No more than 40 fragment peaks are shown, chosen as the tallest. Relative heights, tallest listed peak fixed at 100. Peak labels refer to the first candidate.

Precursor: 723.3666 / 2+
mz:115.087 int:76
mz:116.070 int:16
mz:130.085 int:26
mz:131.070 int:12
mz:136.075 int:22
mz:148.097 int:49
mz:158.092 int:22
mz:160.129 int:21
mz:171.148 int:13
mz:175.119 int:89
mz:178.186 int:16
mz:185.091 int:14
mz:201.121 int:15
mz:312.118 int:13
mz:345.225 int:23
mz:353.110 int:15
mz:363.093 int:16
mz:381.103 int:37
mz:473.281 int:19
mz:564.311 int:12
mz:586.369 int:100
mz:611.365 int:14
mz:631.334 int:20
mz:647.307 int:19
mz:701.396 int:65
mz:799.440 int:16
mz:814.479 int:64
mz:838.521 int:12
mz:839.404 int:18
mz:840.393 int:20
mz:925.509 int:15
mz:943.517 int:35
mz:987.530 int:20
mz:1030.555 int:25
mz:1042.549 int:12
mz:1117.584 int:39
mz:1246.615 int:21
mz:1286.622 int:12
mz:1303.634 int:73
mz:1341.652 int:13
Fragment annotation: a1 = 115.087 | y1-NH3 = 158.092 | y1 = 175.119 | b3-NH3 = 312.118 | y3 = 345.225 | y4 = 473.281 | y5 = 586.369 | y6 = 701.396 | y7 = 814.479 | y8-H2O = 925.509 | y8 = 943.517 | y9 = 1030.555 | y10 = 1117.584 | y11 = 1246.615 | y12-NH3 = 1286.622 | y12 = 1303.634
Top hit: [+28.0313]-NGESSELDLQGIR - high, 90%
Modifications: dimethylation on the N-terminus; Molecular formula: C59H100N18O24; Monoisotopic mass: 1444.7158 Da; Error: +2.0 ppm; Matched intensity: 61%; Backbone bonds with an ion: 11 of 12; Taxon: Mus musculus; Residues the ladder does not order: G11-I12

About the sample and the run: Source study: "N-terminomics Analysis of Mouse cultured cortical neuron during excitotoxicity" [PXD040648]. The sample was sourced from Mus musculus. Sample details: strain: C57BL/6; material: primary cortical neurons (embryonic, 7 days in vitro); medium: neurobasal medium with B27; extract: N-terminal peptide enrichment (TAILS); fraction: fraction 1. The digestion used trypsin. The spectra come from LTQ Orbitrap, and fragmentation was by HCD.